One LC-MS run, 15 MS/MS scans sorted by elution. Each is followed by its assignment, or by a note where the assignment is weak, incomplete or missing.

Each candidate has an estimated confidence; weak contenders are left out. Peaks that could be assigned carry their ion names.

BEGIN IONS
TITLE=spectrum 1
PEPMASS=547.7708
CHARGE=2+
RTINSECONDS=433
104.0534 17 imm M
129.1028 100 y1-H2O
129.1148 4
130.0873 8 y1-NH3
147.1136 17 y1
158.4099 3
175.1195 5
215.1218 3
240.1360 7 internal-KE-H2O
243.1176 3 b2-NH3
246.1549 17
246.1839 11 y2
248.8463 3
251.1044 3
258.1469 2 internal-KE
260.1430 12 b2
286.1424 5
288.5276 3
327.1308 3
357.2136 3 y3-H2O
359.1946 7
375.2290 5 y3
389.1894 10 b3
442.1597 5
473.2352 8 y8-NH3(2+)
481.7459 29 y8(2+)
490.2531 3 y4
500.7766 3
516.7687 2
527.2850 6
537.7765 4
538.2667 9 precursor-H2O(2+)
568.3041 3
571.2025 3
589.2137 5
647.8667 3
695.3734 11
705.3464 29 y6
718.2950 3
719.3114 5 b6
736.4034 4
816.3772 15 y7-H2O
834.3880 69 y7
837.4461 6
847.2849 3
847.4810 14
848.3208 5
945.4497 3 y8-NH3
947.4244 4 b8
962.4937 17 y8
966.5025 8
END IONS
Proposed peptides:
1) MKESQDEVK selected as M+1 (prob. 99%)
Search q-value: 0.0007 | Measured neutral mass: 1093.527 Da (M+1 peak) | Order not fixed by the main ion series: S4-Q5

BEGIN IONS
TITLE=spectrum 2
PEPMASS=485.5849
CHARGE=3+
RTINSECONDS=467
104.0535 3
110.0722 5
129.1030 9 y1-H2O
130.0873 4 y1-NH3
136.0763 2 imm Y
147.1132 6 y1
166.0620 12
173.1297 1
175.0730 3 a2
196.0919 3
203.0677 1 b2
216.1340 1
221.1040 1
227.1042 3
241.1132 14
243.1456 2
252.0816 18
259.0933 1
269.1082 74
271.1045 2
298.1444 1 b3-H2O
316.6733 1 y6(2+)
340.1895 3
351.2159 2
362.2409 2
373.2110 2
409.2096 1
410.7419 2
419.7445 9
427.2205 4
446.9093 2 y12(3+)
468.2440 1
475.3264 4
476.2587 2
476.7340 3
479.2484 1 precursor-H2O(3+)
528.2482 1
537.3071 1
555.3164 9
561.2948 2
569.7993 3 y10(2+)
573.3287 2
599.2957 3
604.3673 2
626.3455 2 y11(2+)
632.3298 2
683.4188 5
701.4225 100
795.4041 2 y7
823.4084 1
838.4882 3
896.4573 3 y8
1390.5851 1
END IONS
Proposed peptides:
1) DSINKTYGNKGEK selected as M+1 (prob. 90%)
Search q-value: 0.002 | Measured neutral mass: 1453.733 Da (M+1 peak) | Order not fixed by the main ion series: N4-K5, G8-E12

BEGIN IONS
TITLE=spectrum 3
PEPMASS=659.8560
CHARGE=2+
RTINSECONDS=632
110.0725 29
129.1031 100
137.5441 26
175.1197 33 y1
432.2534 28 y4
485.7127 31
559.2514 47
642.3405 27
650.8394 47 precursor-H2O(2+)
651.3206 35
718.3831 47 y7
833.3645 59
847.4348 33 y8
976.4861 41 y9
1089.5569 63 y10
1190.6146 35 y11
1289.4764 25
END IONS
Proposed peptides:
1) KTLEEGQTVTGR (prob. 99%)
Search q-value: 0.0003 | Measured neutral mass: 1317.697 Da | Order not fixed by the main ion series: G6-T8, V9-G11

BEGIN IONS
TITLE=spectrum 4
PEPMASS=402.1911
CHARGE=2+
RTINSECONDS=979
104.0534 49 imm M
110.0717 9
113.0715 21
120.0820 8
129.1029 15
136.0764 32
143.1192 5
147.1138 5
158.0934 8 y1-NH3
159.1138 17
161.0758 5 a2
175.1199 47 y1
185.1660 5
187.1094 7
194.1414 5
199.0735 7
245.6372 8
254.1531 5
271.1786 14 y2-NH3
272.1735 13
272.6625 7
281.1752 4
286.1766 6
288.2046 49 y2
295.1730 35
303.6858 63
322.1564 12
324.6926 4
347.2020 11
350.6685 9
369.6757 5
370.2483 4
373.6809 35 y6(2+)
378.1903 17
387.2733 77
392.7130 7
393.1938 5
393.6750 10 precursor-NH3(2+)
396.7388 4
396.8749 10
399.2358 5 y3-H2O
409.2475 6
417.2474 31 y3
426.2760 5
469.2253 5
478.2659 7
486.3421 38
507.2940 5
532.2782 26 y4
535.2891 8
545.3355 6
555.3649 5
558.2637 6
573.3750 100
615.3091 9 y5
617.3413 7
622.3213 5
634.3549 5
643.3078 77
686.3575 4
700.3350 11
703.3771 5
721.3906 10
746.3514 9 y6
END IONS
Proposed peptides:
1) GMT(-18.01)DELR (prob. 90%)
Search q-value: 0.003 | Measured neutral mass: 802.368 Da | Order not fixed by the main ion series: none

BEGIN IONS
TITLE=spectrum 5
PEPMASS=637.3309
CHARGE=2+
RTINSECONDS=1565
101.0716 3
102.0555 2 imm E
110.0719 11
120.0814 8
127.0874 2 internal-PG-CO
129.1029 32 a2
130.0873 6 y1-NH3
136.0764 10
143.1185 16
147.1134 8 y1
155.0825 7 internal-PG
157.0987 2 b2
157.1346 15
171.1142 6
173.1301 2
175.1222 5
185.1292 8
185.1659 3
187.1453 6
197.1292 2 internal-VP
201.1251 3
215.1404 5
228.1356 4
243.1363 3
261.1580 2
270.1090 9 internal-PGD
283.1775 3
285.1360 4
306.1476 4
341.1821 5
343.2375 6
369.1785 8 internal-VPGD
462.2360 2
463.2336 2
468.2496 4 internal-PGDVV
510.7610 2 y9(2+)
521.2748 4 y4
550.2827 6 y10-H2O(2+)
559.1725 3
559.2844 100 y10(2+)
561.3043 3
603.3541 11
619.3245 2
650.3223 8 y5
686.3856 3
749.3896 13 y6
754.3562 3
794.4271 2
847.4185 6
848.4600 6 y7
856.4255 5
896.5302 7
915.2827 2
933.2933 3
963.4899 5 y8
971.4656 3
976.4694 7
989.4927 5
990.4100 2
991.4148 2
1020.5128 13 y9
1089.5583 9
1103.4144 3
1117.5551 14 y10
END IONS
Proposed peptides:
1) GVPGDVVEMKDK (prob. 99%)
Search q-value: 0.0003 | Measured neutral mass: 1272.647 Da | Order not fixed by the main ion series: G1-V2, M9-D11

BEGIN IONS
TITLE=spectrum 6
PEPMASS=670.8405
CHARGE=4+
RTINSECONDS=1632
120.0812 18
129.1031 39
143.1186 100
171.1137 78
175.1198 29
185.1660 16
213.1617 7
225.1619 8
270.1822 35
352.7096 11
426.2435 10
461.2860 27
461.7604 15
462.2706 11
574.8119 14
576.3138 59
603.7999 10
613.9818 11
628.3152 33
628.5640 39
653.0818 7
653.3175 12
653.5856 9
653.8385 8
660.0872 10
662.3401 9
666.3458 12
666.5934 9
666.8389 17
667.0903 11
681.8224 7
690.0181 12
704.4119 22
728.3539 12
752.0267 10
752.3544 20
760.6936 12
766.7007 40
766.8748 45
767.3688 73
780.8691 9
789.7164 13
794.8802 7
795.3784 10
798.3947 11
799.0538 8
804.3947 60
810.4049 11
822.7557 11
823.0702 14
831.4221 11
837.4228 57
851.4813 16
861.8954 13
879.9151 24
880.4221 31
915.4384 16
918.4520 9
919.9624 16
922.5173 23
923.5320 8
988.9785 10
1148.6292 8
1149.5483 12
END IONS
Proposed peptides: unknown
Measured neutral mass: 2679.333 Da

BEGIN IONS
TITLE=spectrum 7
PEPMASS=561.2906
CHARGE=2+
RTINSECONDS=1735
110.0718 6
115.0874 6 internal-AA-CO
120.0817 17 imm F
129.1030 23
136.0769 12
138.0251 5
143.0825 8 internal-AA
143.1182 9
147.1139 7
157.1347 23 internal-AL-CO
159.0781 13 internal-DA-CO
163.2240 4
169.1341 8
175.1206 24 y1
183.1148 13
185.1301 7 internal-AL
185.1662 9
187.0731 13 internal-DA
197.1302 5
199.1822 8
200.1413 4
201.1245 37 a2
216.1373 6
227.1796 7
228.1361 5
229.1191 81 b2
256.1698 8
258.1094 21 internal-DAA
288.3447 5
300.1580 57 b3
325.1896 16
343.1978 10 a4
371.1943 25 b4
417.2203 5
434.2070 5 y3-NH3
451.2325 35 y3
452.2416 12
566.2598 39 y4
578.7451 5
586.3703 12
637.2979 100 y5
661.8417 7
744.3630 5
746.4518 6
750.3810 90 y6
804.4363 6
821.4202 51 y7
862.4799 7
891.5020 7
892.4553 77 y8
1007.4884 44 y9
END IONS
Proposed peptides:
1) LDAALADFER selected as M+1 (prob. 99%)
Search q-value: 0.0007 | Measured neutral mass: 1120.567 Da (M+1 peak) | Order not fixed by the main ion series: F8-E9

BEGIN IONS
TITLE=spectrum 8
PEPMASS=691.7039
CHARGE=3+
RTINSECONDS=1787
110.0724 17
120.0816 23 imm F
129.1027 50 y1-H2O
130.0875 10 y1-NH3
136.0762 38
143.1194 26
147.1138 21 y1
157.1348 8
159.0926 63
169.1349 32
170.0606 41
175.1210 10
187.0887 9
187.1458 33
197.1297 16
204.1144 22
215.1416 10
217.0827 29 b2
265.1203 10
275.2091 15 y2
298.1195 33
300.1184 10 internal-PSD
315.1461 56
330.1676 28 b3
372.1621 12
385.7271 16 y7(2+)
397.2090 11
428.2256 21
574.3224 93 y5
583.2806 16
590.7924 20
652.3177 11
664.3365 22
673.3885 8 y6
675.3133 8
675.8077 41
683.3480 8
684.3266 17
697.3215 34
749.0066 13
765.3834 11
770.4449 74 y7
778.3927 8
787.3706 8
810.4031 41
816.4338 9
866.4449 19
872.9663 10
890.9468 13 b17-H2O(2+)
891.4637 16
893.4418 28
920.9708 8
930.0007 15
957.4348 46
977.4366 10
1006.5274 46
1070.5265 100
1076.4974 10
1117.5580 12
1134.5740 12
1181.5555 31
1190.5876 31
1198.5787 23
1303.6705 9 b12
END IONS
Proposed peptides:
1) TDLLNFAKDN(+0.98)GIPVPSDKK (prob. 70%)
2) TDLLN(+0.98)FAKDNGIPVPSDKK (prob. 20%)
Measured neutral mass: 2072.090 Da

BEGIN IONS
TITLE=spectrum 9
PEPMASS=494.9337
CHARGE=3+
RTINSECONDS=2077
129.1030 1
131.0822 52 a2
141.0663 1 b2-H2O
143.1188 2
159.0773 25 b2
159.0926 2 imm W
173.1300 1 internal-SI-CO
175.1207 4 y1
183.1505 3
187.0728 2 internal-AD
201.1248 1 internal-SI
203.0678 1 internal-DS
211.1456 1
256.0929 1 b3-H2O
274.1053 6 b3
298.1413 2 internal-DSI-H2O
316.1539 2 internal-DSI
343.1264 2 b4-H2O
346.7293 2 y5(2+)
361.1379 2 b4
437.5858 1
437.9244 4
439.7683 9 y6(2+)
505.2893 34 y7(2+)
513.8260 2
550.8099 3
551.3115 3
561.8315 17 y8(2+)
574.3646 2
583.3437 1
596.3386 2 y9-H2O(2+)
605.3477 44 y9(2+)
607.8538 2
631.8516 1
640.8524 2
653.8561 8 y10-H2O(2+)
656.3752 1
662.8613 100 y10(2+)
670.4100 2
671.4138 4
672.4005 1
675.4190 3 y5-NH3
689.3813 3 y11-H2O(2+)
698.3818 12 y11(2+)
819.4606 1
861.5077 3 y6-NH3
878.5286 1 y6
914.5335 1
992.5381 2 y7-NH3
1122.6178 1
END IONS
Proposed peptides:
1) SADSIMWTVK(+42.05)FR (prob. 85%)
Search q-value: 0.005 | Measured neutral mass: 1481.779 Da | Order not fixed by the main ion series: T8-F11

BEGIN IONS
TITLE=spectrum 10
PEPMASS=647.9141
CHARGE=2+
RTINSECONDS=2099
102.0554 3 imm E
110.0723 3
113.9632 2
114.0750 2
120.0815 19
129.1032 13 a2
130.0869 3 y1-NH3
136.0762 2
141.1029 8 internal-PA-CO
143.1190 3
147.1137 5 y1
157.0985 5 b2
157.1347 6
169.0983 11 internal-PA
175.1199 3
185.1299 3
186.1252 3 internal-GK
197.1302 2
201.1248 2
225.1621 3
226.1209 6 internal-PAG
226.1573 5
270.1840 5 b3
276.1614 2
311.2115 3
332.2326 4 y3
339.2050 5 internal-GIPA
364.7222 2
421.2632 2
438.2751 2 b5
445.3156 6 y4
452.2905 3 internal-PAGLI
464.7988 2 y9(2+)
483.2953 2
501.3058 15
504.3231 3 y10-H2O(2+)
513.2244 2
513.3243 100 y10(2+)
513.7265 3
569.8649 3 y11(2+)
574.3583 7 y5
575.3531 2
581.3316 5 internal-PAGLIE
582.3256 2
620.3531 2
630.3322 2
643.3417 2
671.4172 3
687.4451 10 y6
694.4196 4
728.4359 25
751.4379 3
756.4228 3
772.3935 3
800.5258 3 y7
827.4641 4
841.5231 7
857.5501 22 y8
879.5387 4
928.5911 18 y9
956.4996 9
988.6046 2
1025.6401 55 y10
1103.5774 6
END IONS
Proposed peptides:
1) VGIPAGLIELGKK (prob. 99%)
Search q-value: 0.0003 | Measured neutral mass: 1293.814 Da | Order not fixed by the main ion series: V1-G2, G11-K12

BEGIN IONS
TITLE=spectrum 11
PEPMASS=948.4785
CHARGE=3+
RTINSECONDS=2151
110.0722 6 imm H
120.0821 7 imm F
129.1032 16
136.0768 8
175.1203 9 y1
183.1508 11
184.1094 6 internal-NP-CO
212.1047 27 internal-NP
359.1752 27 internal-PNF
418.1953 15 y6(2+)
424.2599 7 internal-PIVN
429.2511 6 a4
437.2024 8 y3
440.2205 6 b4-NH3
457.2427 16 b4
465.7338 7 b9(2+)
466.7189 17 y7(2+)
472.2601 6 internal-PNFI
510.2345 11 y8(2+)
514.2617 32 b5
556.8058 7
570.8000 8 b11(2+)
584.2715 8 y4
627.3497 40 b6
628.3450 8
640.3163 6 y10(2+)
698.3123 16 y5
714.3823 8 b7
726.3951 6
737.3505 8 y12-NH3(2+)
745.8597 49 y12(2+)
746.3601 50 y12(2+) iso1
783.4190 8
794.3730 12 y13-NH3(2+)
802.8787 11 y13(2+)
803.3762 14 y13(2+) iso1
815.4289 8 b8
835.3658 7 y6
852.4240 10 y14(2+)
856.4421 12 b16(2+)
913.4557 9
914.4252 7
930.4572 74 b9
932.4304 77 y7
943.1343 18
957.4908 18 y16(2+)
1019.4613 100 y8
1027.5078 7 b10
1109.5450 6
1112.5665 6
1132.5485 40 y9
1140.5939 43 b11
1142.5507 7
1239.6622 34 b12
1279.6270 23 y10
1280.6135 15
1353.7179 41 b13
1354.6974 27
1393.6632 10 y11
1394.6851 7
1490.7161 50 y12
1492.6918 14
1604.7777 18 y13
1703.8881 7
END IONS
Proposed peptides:
1) KDNVGISTDPIVNPNFISPHNFMMR (prob. 99%)
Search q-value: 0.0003 | Measured neutral mass: 2842.414 Da | Order not fixed by the main ion series: K1-V4

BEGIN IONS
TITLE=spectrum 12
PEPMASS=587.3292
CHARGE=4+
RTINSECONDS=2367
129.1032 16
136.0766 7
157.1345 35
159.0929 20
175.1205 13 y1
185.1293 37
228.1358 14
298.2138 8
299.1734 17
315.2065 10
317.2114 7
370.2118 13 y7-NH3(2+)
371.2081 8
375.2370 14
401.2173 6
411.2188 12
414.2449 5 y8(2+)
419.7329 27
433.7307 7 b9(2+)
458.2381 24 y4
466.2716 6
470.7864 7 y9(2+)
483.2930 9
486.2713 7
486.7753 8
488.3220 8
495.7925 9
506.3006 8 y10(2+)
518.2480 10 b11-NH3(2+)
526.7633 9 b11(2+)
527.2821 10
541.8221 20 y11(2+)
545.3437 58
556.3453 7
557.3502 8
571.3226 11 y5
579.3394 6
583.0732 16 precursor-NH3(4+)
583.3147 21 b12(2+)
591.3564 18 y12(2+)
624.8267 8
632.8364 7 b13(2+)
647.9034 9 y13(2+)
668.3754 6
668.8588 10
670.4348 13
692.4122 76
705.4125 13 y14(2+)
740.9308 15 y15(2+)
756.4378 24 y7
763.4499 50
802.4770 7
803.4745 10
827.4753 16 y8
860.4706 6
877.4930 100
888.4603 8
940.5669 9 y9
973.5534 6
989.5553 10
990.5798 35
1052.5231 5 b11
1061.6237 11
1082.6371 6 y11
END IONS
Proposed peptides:
1) LRGEAGQT(-18.01)AADLVAALAGKLPADR (prob. 65%)
2) LRGE(-18.01)AGQTAADLVAALAGKLPADR (prob. 20%)
Positional isomers that this scan does not fully resolve.
Measured neutral mass: 2345.288 Da

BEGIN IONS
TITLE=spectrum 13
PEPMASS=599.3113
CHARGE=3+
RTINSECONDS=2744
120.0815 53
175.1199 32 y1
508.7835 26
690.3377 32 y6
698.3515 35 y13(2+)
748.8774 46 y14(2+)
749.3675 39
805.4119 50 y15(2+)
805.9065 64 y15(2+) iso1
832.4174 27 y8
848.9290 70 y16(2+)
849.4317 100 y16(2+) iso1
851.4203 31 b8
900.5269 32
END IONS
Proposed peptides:
1) VSITEDAIIAAAELSDR + a sodium ion in place of a proton (+21.982 Da) (site open) (prob. 90%)
Measured neutral mass: 1794.912 Da

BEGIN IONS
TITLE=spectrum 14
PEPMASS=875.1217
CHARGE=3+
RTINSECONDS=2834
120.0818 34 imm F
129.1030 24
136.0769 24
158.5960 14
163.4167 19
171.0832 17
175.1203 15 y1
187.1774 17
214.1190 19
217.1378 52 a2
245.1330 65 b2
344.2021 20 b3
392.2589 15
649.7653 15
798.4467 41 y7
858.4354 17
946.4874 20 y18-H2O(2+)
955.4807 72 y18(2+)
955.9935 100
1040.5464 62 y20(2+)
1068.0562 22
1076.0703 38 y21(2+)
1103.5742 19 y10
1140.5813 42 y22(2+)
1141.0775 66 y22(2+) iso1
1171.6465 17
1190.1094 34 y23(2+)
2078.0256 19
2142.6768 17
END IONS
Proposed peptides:
1) MLVEAGLPVTSVSDVTGFPEILNGR and a sodium ion in place of a proton (+21.982 Da), position not fixed by the fragments (prob. 40%)
Measured neutral mass: 2622.343 Da

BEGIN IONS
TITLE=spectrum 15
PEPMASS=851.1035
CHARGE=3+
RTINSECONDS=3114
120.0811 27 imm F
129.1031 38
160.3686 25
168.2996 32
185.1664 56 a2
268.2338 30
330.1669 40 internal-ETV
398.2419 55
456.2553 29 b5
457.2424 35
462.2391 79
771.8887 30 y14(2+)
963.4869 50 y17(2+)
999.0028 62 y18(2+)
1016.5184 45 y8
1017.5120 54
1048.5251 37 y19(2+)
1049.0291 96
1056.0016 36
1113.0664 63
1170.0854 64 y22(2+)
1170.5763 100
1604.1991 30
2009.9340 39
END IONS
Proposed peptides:
1) VLDGAVAVFDAVAGVEPQTETVWR with a sodium ion in place of a proton (+21.982 Da) (unlocalised) (prob. 40%)
Measured neutral mass: 2550.289 Da

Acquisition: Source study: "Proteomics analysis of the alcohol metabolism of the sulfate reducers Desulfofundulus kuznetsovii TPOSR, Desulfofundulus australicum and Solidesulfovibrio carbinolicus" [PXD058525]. Label-free proteomics of sulfate-reducing bacteria grown on different alcohols as electron donors, with lactate as a non-alcohol control, to identify the alcohol dehydrogenases and aldehyde oxidoreductases used. Desulfofundulus kuznetsovii TPOSR was grown on methanol, ethanol, propanediols, butanol, pentanol and heptanol, with and without cobalt and vitamin B12. Desulfofundulus australicum and Solidesulfovibrio carbinolicus were grown on methanol, ethanol and lactate, in biological triplicates. Sample details: material: cells; genotype: wild type; treatment: electron donor: methanol; dose: 20 mM; medium: sulfate basal medium with cobalt and vitamin B12; time: mid-exponential phase. The peptides result from digestion with trypsin. The measurements used Orbitrap Exploris 480 as the mass spectrometer and HCD for fragmentation.